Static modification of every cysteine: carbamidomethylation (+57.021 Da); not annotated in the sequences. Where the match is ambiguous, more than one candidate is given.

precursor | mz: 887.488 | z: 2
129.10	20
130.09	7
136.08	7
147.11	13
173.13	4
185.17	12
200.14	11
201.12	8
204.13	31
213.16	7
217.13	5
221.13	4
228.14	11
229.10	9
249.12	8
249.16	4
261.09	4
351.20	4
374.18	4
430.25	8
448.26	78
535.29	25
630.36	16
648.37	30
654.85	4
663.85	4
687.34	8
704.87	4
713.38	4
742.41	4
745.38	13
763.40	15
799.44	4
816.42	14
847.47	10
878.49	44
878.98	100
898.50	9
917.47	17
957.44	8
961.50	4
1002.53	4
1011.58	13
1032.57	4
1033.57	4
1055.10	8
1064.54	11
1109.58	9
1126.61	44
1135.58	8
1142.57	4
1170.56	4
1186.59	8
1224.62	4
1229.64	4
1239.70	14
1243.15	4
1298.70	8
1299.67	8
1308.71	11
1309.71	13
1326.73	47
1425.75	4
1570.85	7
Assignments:
147.11 y1
204.13 y2
351.20 y3
448.26 y4
535.29 y5
648.37 y6
763.40 y7
228.14 b2
742.41 b6
799.44 b7
898.50 b8
1011.58 b9
1126.61 b10
1239.70 b11
1326.73 b12
1570.85 b14
129.10 y1-18
130.09 y1-17
430.25 y4-18
630.36 y6-18
745.38 y7-18
1109.58 b10-17
1308.71 b12-18
1309.71 b12-17
200.14 a2
878.49 precursor-18^2
878.98 precursor-17^2
173.13 int(LS-28)
185.17 int(VI-28)
201.12 int(LS)
213.16 int(VI)
Candidate peptides: {"QVMQRVGVIDLSPFGK": "firm"}
Elemental formula: C79H132N22O22S
Calculated mass: 1772.9607 Da
Intensity explained: 75%
Bond coverage: 11 of 15
From protein: Dimethylglycine dehydrogenase, mitochondrial (Dmgdh, Q9DBT9)
Position in protein: 517-532
Organism: Mus musculus
Residues the ladder does not order: Q1-V2, M3-V6

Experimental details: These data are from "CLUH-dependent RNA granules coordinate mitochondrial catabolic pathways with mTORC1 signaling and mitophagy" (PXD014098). The biological source of the sample is Mus musculus. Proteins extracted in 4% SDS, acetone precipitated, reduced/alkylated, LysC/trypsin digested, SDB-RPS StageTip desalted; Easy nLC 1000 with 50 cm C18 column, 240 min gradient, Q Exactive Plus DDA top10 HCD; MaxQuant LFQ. Sample conditions: material: primary hepatocytes; genotype: liver-specific Cluh knockout. The proteins were cleaved with trypsin. Spectra were acquired by HCD fragmentation.